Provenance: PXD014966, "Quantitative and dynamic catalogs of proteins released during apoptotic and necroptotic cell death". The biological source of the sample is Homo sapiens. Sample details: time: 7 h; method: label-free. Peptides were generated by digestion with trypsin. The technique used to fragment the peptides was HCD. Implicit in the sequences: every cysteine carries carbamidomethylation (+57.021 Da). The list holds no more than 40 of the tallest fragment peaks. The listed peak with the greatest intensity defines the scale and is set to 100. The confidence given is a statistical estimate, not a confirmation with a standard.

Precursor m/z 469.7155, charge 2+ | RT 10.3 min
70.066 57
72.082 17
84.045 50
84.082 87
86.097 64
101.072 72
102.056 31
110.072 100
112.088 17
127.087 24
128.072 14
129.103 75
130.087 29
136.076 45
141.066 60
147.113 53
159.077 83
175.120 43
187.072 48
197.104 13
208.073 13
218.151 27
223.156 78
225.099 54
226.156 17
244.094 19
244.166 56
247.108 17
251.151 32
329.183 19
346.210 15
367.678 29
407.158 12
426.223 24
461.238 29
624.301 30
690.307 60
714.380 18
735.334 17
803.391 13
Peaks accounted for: {"y1+": 147.113, "y2+": 218.151, "y3+": 346.210, "y4+": 461.238, "y5+": 624.301, "b2+": 187.072, "y1-H2O+": 129.103, "y1-NH3+": 130.087, "y3-NH3+": 329.183, "y6-NH3+": 735.334, "y6-H2O++": 367.678, "a2+": 159.077, "int(QYD)": 407.158, "imm. E-H2O": 84.045, "imm. K-NH3": 84.082, "imm. Q": 101.072, "imm. E": 102.056, "imm. Y": 136.076}
Assignment: GEQYDQAK - almost certain
Formula: C39H59N11O16 | Error: +2.5 ppm | Cleavages seen: 6 of 7 | From protein: CCR4-NOT transcription complex subunit 1 (CNOT1, A5YKK6) | Precursor neutral mass: 937.416 Da | Order not shown by the fragments: G1-E2